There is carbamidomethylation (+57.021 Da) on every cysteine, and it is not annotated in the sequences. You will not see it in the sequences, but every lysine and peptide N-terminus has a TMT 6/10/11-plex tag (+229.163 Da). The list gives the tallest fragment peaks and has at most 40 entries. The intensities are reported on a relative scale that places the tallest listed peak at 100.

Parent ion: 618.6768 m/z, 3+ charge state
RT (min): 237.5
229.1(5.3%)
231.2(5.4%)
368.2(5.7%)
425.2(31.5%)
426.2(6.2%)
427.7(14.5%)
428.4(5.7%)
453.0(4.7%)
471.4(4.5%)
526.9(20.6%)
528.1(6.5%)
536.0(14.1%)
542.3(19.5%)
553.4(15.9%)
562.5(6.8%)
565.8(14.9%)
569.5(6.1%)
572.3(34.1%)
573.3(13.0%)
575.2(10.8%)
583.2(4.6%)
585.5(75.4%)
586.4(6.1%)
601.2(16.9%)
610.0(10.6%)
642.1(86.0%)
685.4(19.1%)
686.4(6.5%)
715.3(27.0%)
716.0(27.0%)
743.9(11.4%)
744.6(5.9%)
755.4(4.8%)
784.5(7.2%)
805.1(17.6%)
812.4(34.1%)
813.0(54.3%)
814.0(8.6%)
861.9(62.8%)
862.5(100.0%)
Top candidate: VAPEEVSEVIFGHVL [0.99]
Modifications: only the fixed ones; Calculated mass: 1853.0138 Da; Precursor mass error: -2.8 ppm; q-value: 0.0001; Neutral mass: 1853.009 Da; Peptide ends: one end was not made by the enzyme
Peak assignments:
231.2  y2
368.2  y3
425.2  y4
572.3  y5
685.4  y6
784.5  y7
755.4  b5
471.4  b7++
536.0  b8++
585.5  b9++
642.1  b10++
715.3  b11++
743.9  b12++
812.4  b13++
861.9  b14++
526.9  b8-H2O++
426.2  y4 M+1
573.3  y5 M+1
686.4  y6 M+1

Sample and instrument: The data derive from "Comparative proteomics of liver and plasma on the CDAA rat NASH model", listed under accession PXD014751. Organism of origin: Rattus norvegicus. The sample: strain: Han Wistar (RjHan:WI); time: 12 weeks on diet; diet: CDAA and CSAA animals mixed in one TMT plex. Proteins were subjected to digestion with trypsin. The instrument was Orbitrap Fusion Lumos, and the fragmentation method was CID. Expect fragment mass errors of up to 0.5 m/z.